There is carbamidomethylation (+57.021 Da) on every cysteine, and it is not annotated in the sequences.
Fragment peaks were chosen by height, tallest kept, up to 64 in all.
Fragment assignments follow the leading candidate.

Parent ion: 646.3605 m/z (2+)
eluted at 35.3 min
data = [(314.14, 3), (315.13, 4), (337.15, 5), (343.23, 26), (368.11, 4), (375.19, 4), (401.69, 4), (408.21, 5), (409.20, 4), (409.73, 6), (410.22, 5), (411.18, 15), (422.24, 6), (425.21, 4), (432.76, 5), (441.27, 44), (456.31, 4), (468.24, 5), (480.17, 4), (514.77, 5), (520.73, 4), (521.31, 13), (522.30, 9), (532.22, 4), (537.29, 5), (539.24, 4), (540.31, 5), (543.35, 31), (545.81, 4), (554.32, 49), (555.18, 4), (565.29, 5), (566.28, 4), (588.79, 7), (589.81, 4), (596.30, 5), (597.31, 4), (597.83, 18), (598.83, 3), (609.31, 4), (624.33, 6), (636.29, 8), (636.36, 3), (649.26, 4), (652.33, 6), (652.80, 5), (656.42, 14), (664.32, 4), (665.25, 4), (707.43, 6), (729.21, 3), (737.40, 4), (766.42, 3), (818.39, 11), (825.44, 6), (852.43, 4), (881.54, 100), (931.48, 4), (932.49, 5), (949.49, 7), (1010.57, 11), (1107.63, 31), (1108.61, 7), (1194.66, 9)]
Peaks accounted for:
y3	343.23
b4	411.18
y8-NH3++	432.76
y8++	441.27
y4	456.31
internal EPQI	468.24
y5	543.35
y10-NH3++	545.81
y10++	554.32
internal PEPQI	565.29
y11++	597.83
b6	636.29
internal PQISIP	636.36
internal PEPQIS	652.33
y6	656.42
b8-H2O	818.39
y8	881.54
b9-H2O	931.48
b9	949.49
y9	1010.57
y10	1107.63
y11	1194.66
Best match: PSPEPQISIPVK
Match confidence: firm, 99%
Runners-up: none
Theoretical neutral mass: 1290.7184 Da

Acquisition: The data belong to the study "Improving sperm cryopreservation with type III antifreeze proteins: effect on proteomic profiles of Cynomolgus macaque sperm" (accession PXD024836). Enzymatic digestion was performed using trypsin. MS instrument: timsTOF Pro.